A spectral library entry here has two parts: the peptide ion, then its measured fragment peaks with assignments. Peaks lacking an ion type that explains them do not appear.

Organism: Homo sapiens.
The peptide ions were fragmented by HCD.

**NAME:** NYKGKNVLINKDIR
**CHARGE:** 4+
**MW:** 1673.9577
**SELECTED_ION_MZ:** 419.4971
mz,Rel. Int.,label
136.0756,61.0,Y immonium
175.1190,20.4,y1
185.1648,5.5,internal-VL-CO
186.1239,14.4,internal-KG
213.1598,2.4,internal-VL
214.1184,5.0,internal-NV
250.1188,13.9,a2
266.1656,2.4,y4^2
288.2027,100.0,y2
314.6727,3.6,y5-NH3^2
323.1874,7.4,y5^2
379.7317,7.9,y6^2
403.2301,19.8,y3
436.2710,9.0,y7^2
466.6221,5.5,y12^3
471.2584,2.2,internal-INKD
520.9771,2.3,y13^3
531.3235,7.2,y4
542.8259,4.3,y9^2
591.3239,2.2,b5
628.3449,2.1,y5-NH3
635.3841,5.1,y11^2
645.3683,27.0,y5
699.4272,3.9,y12^2
741.4181,3.4,y6-NH3
758.4529,18.7,y6
871.5314,5.0,y7
Est. probability: 99%

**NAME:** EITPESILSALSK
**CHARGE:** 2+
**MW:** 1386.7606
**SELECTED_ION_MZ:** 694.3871
mz,Rel. Int.,label
102.0555,10.6,a1
129.1024,8.5,y1-H2O
147.1128,9.0,y1
171.1117,7.8,internal-TP-CO
189.0860,6.4,internal-ES-CO
199.1080,23.2,internal-TP
201.1231,6.2,internal-SI
215.1387,100.0,a2
217.0815,17.1,internal-ES
225.1227,10.9,b2-H2O
227.1023,30.0,internal-PE
234.1445,21.9,y2
243.1343,45.4,b2
312.1549,4.9,internal-ESI-H2O
314.1333,10.9,internal-PES
326.1701,43.5,b3-H2O
328.1528,6.1,internal-TPE
330.1653,25.2,internal-ESI
344.1816,7.2,b3
505.3030,16.5,y5
522.8000,74.0,y10^2
573.3227,22.8,y11^2
618.3811,27.4,y6
731.4654,6.9,y7
818.4949,40.2,y8
947.5411,20.4,y9
1044.5951,77.8,y10
Est. probability: 99%

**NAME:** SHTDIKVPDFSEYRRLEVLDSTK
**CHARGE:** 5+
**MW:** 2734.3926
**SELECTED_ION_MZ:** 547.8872
mz,Rel. Int.,label
110.0712,10.1,H immonium
120.0810,11.2,F immonium
129.1022,88.9,y1-H2O
130.0862,23.6,y1-NH3
136.0757,7.7,Y immonium
147.1126,23.7,y1
185.0919,5.2,internal-PD-CO
197.1036,6.1,a2
213.0867,7.5,internal-PD
225.0981,43.9,b2
242.1868,5.2,internal-IK
326.1454,6.1,b3
335.1932,15.9,y3
382.2069,11.8,b7-H2O^2
391.2132,11.7,b7^2
423.1621,8.1,b4-H2O
441.1725,42.7,b4
460.5928,10.6,y11^3
460.9263,11.1,y11^3 iso1
526.2605,11.4,a5
536.2461,6.4,b5-H2O
554.2580,21.6,b5
581.6414,21.8,y14^3
619.9822,13.7,y15^3
652.3331,100.0,y16^3
682.3510,11.5,b6
685.3559,24.3,y17^3
977.9902,5.3,y16^2
978.5007,9.0,y16^2 iso1
Est. probability: 99%

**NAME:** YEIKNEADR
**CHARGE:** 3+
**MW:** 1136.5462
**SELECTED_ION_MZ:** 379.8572
mz,Rel. Int.,label
136.0758,100.0,Y immonium
175.1193,24.2,y1
265.1183,19.5,a2
290.1452,5.8,y2
293.1127,12.4,b2
356.2261,2.8,internal-IKN
358.1708,5.0,y6-NH3^2
361.1834,17.0,y3
366.6850,21.7,y6^2
414.7175,3.2,y7-NH3^2
423.2285,11.8,y7^2
472.2145,3.8,y4-H2O
478.7450,27.7,y8-H2O^2
487.7477,3.6,y8^2
490.2245,10.5,y4
587.2390,6.2,y5-NH3
604.2688,52.1,y5
732.3650,17.8,y6
Est. probability: 99%

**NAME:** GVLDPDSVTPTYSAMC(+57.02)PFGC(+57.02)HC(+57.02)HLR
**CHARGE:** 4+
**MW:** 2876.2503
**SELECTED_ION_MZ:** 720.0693
mz,Rel. Int.,label
120.0805,18.9,F immonium
129.1020,71.4,a2
133.0429,12.6,C(cam) immonium
136.0755,52.5,Y immonium
157.0969,40.7,b2
171.1127,21.0,internal-TP-CO
175.1189,23.1,y1
181.0972,19.0,internal-TP-H2O
199.1078,31.4,internal-TP
213.0864,34.0,internal-DP
229.1178,13.3,internal-LD
300.1191,33.0,internal-PDS
399.1869,22.4,internal-PDSV
415.1449,18.3,internal-DPDS
425.2610,15.8,y3
470.2032,20.2,y7^2
543.7363,26.7,y8^2
585.2908,14.4,y4
592.2642,55.7,y9^2
672.2783,30.3,y10^2
672.7818,33.0,y10^2 iso1
684.3195,16.6,b7
722.3470,21.1,y5
773.3146,20.9,y12^2
783.3825,17.1,b8
816.8271,14.4,y13^2
817.3322,17.7,y13^2 iso1
898.3583,19.9,y14^2
898.8611,24.7,y14^2 iso1
939.4024,39.9,y7
997.4063,21.0,y16^2
997.9068,30.4,y16^2 iso1
1086.4559,13.9,y8
1183.5216,100.0,y9
1343.5558,36.5,y10
Est. probability: 99%